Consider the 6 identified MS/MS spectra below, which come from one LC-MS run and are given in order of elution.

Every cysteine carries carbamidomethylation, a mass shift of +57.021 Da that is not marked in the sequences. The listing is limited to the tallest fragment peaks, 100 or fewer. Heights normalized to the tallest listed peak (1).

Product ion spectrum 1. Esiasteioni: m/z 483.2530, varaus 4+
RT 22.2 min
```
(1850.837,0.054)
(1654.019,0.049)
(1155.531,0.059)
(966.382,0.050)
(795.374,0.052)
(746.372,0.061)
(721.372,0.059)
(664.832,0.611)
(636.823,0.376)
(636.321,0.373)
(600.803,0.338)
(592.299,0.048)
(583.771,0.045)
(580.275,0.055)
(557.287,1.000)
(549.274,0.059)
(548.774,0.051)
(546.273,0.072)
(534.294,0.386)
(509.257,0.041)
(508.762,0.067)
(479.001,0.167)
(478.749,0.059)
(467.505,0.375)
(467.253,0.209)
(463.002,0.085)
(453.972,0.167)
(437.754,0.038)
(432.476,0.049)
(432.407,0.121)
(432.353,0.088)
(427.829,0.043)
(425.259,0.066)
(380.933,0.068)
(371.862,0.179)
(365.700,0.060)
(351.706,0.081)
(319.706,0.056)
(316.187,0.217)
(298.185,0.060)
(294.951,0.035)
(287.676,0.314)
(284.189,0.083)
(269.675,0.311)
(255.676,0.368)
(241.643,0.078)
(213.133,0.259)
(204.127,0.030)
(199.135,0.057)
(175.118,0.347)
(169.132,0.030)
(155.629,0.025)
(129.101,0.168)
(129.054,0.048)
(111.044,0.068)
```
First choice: RKGM(+15.99)LGASPNRPDSSGKR (99%)
Error: -6.9 ppm
Cleavages seen: 10 of 17
Protein: Protein FAM219B (FAM219B, Q5XKK7)
Annotation: 175.118 y1+, 365.700 b7++, 371.862 y10+++, 425.259 b4-CH4SO+, 467.253 p-CH4SO++++, 467.505 p-CH4SO++++ isotope, 478.749 p-H2O++++, 479.001 p-NH3++++, 508.762 y9++, 534.294 y5+, 548.774 y10-NH3++, 549.274 y16+++, 557.287 y10++, 580.275 internal PNRPD, 600.803 y11++, 636.321 y12++, 636.823 y12++ isotope, 664.832 y13++, 721.372 y14++, 746.372 y7+

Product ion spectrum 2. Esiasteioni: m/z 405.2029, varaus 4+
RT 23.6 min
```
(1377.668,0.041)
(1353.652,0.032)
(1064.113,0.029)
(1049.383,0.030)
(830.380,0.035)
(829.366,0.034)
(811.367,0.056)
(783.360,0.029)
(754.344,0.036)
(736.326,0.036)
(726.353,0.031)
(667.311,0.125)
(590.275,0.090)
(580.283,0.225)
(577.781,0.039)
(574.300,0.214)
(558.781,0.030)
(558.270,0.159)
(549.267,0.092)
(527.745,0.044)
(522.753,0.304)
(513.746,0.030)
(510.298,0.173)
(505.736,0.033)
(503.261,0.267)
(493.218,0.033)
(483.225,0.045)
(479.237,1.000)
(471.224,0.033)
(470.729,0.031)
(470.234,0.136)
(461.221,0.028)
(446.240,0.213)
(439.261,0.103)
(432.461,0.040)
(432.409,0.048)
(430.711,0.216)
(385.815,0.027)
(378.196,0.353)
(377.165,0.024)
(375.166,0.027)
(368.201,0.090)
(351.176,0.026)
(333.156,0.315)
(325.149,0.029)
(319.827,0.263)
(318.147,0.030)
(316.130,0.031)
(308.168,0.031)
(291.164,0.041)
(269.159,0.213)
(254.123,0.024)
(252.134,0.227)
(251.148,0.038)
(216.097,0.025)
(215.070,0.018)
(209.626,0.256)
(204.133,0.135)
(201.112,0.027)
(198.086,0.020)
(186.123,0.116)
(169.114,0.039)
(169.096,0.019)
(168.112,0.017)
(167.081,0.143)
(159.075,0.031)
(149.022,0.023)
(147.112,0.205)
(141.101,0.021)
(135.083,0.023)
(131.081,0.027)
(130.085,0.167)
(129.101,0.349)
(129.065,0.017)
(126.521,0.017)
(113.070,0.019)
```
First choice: KGM(+15.99)LGASPNRPDSSGK (99%)
Error: -7.1 ppm
Cleavages seen: 13 of 15
Protein: Protein FAM219B (FAM219B, Q5XKK7)
Annotation: 129.065 internal GA, 129.101 y1-H2O+, 130.085 y1-NH3+, 131.081 internal AS-CO, 147.112 y1+, 159.075 internal AS, 167.081 b3++, 168.112 b2-H2O+, 169.096 b2-NH3+, 186.123 b2+, 198.086 internal GAS-H2O, 204.133 y2+, 216.097 internal GAS, 252.134 b5++, 269.159 b3-CH4SO+, 291.164 y3+, 316.130 b3-NH3+, 318.147 internal GM(+15.99)L, 319.827 y9+++, 333.156 b3+, 368.201 internal PNR, 375.166 internal GM(+15.99)LG, 378.196 y4+, 430.711 y8++, 439.261 b5-CH4SO+, 446.240 b4+, 470.234 y9-H2O++, 470.729 y9-NH3++, 479.237 y9++, 483.225 internal NRPD, 493.218 y5+, 503.261 b5+, 510.298 b6-CH4SO+, 513.746 y10-H2O++, 522.753 y10++, 549.267 y11-H2O++, 558.270 y11++, 574.300 b6+, 577.781 y12-H2O++, 580.283 internal PNRPD, 590.275 y6+, 667.311 internal PNRPDS

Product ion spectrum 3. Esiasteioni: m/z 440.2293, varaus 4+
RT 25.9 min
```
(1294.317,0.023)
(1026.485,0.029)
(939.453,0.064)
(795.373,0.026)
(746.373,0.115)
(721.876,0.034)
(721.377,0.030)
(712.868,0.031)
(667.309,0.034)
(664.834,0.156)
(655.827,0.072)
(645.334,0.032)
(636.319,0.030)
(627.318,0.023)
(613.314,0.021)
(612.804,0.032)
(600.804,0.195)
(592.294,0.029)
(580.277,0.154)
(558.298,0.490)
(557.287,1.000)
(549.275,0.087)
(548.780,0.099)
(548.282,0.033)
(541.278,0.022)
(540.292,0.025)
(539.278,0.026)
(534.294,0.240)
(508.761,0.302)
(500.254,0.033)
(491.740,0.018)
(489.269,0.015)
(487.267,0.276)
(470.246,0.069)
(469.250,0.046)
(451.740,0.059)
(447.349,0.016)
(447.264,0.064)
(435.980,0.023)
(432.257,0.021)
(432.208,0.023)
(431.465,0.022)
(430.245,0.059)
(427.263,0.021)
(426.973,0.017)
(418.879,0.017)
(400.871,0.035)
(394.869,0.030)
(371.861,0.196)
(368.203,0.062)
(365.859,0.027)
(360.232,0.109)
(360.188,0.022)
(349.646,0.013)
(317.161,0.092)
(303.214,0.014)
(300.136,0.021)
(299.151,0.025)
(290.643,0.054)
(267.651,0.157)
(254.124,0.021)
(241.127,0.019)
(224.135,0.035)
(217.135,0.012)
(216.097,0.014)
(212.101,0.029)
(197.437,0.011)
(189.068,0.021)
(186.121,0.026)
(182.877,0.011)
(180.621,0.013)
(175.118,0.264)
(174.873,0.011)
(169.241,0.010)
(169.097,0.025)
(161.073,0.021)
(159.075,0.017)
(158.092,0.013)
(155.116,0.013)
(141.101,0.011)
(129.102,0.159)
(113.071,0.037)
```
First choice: KGMLGASPNRPDSSGKR (99%)
Error: -6.9 ppm
Cleavages seen: 14 of 16
Protein: Protein FAM219B (FAM219B, Q5XKK7)
Annotation: 158.092 y1-NH3+, 159.075 internal AS, 161.073 internal GM-CO, 169.097 b2-NH3+, 175.118 y1+, 180.621 y3++, 186.121 b2+, 189.068 internal GM, 212.101 internal PN, 216.097 internal GAS, 224.135 y4++, 267.651 y5++, 299.151 b3-H2O+, 300.136 b3-NH3+, 303.214 y2+, 317.161 b3+, 360.188 internal SSGK, 360.232 y3+, 368.203 internal PNR, 371.861 y10+++, 400.871 y11+++, 430.245 b4+, 447.264 y4+, 451.740 y8++, 469.250 b5-H2O+, 487.267 b5+, 508.761 y9++, 534.294 y5+, 540.292 b6-H2O+, 541.278 b6-NH3+, 548.282 y10-H2O++, 557.287 y10++, 558.298 b6+, 580.277 internal PNRPD, 592.294 y11-NH3++, 600.804 y11++, 612.804 b12++, 627.318 b7-H2O+, 636.319 y12++, 645.334 b7+, 655.827 y13-H2O++, 664.834 y13++, 667.309 internal PNRPDS, 721.377 y14++, 721.876 y14++ isotope, 746.373 y7+

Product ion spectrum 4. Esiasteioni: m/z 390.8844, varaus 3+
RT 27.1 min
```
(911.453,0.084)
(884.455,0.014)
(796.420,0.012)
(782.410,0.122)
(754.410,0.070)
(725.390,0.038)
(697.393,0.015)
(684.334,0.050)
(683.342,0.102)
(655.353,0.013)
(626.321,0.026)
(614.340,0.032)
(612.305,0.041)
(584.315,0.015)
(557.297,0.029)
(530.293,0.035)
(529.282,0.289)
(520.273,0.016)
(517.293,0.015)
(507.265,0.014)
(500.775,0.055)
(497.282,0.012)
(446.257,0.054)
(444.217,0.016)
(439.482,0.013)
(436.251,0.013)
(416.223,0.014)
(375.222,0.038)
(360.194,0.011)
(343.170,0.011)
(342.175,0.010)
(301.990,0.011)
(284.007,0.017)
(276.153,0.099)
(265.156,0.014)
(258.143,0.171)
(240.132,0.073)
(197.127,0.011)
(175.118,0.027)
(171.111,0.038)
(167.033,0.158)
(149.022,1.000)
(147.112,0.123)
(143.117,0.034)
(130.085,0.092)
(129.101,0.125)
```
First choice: LGERTPAAVEK (99%)
Error: -7.7 ppm
Cleavages seen: 9 of 10
Protein: Protein FAM219B (FAM219B, Q5XKK7)
Annotation: 129.101 y1-H2O+, 130.085 y1-NH3+, 143.117 a2+, 147.112 y1+, 171.111 b2+, 240.132 internal PAA, 258.143 y2-H2O+, 276.153 y2+, 343.170 internal GER, 375.222 y3+, 436.251 y8++, 444.217 internal GERT, 446.257 y4+, 500.775 y9++, 517.293 y5+, 520.273 y10-H2O++, 529.282 y10++, 557.297 b5+, 614.340 y6+, 697.393 a7+, 725.390 b7+, 796.420 b8+

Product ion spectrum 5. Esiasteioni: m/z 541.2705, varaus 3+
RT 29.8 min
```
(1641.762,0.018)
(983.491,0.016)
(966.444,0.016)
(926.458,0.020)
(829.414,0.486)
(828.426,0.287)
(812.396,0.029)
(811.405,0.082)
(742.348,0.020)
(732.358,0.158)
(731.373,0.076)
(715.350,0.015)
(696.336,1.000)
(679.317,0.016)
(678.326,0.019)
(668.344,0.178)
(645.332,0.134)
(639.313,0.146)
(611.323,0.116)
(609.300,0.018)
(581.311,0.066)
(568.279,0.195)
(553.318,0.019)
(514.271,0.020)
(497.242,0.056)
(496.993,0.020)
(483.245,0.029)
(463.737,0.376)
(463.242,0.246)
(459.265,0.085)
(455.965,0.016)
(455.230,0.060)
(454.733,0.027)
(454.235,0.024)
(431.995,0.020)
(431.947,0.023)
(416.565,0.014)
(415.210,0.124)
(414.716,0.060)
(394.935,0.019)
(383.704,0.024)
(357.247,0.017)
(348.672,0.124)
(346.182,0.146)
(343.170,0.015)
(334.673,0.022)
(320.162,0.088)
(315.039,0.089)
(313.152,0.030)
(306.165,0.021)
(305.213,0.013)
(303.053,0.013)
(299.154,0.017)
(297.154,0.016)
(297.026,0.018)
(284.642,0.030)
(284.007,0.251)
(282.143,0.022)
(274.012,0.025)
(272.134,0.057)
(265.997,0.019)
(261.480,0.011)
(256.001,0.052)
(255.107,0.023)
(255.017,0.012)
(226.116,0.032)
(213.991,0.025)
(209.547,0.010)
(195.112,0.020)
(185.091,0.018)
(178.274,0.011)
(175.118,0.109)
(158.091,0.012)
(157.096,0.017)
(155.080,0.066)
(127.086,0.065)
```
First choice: DRAPGAAGPPSGQ(+0.98)IGNR (99%)
Error: -4.4 ppm
Cleavages seen: 12 of 16
Protein: Protein FAM219B (FAM219B, Q5XKK7)
Annotation: 127.086 internal PG-CO, 155.080 internal PG, 157.096 internal PS-CO, 158.091 y1-NH3+, 175.118 y1+, 185.091 internal PS, 195.112 internal PP, 226.116 internal APG, 255.107 b2-NH3+, 272.134 b2+, 282.143 internal PPS, 284.642 b6++, 297.154 internal APGA, 320.162 b7++, 343.170 b3+, 346.182 y3+, 348.672 b8++, 415.210 y8++, 454.733 y9-H2O++, 459.265 y4+, 463.737 y9++, 483.245 y10-H2O++, 497.242 b5+, 568.279 b6+, 611.323 a7+, 639.313 b7+, 645.332 y6+, 668.344 a8+, 678.326 b8-H2O+, 679.317 b8-NH3+, 696.336 b8+, 732.358 y7+, 811.405 y8-H2O+, 829.414 y8+, 926.458 y9+, 966.444 y10-NH3+, 983.491 y10+

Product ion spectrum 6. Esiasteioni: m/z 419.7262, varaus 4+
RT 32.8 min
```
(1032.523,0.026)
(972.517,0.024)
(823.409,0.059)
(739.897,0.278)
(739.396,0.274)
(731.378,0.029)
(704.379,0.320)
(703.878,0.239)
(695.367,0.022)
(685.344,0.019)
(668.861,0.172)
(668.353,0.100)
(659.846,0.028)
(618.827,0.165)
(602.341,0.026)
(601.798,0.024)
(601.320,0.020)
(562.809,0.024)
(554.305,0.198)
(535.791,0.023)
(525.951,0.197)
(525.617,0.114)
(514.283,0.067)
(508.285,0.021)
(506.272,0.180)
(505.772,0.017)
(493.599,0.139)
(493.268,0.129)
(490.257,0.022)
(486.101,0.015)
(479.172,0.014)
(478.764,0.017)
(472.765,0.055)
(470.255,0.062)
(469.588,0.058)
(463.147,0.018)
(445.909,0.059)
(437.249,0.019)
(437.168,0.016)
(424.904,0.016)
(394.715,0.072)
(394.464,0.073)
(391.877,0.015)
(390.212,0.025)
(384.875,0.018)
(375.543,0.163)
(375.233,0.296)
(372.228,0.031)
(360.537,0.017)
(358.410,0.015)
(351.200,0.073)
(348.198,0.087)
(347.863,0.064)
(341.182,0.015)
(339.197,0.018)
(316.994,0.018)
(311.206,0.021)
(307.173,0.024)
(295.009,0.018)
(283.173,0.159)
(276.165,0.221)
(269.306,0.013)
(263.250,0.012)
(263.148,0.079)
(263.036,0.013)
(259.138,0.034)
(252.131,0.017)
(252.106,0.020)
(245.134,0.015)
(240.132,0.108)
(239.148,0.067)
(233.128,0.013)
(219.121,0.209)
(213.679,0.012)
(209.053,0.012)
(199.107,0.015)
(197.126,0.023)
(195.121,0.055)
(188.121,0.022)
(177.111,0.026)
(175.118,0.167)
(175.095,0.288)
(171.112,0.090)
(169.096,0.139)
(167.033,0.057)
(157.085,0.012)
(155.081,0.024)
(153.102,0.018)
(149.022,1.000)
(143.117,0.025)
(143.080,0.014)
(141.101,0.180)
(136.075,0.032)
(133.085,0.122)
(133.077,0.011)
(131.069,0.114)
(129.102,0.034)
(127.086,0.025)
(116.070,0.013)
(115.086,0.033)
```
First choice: TPAAVEKRGPYMVTR (99%)
Error: -7.1 ppm
Cleavages seen: 12 of 14
Protein: Protein FAM219B (FAM219B, Q5XKK7)
Annotation: 136.075 imm Y, 171.112 a2+, 175.118 y1+, 188.121 y3++, 199.107 b2+, 240.132 internal PAA, 252.131 b3-H2O+, 259.138 y2-NH3+, 276.165 y2+, 341.182 b4+, 375.233 y3+, 394.464 y14++++, 394.715 y14++++ isotope, 445.909 y11+++, 469.588 y12+++, 490.257 y8++, 493.268 y13+++, 493.599 y13+++ isotope, 506.272 y4+, 525.617 y14+++, 525.951 y14+++ isotope, 554.305 y9++, 618.827 y10++, 659.846 y11-NH3++, 695.367 y12-NH3++, 703.878 y12++, 704.379 y12++ isotope, 739.396 y13++, 739.897 y13++ isotope, 823.409 y7+

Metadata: In terms of species, the sample is from Homo sapiens. enzyme=trypsin. Fragmentation = HCD.